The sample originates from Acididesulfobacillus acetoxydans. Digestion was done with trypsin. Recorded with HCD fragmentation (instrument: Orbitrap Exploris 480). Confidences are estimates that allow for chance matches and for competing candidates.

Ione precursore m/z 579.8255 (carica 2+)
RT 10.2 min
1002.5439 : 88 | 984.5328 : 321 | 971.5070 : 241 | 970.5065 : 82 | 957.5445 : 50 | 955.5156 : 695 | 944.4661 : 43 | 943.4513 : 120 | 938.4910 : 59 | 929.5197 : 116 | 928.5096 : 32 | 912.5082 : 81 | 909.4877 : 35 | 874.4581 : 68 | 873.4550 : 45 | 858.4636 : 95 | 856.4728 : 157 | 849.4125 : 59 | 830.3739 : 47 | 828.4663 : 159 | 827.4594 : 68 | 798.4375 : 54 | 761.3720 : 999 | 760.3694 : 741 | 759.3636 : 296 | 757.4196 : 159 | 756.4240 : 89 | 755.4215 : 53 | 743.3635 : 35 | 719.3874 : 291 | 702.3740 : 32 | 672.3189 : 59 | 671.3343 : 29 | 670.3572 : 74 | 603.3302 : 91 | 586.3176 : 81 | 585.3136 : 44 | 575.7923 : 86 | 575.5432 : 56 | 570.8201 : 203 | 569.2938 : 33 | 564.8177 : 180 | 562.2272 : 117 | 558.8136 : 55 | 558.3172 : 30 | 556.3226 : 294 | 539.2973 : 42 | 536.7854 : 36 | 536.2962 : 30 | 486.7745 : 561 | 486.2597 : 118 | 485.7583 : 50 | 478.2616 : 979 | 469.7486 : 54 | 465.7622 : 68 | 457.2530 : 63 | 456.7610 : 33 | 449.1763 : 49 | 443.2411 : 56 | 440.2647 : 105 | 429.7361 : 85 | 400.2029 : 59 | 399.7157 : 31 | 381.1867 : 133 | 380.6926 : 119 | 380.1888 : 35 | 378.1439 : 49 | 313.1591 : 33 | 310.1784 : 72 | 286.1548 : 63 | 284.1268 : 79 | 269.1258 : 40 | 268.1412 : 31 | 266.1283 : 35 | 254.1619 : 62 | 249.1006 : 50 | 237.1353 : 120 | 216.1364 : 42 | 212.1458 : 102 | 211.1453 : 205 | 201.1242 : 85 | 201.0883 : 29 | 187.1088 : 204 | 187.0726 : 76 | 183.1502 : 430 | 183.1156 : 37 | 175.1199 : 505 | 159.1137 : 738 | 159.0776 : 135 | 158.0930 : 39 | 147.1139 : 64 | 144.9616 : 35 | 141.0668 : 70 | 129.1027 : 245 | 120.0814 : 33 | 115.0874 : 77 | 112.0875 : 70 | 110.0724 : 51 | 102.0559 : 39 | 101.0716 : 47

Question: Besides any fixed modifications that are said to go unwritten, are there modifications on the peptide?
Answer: No, none to report.

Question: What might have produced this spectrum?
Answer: SVPRYPGVQR
Chance of being right: 0.99

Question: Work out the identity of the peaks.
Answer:
ion	m/z
y8-NH3^2	478.26
a2	159.11
y8-NH3	955.52
y8^2	486.77
y1	175.12
b9	984.53
y5	556.32
y6	719.39
b2	187.11
precursor-H2O^2	570.82
b8	856.47
b4	440.26
y7-NH3	858.46
b5	603.33
y7-NH3^2	429.74
imm(R-NH3)	112.09
y2-NH3	286.15
internal PR	254.16
imm(Q)	101.07
b5-H2O	585.31
y5-NH3	539.30
y1-NH3	158.09

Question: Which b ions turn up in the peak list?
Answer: b2, b4, b5, b8 and b9.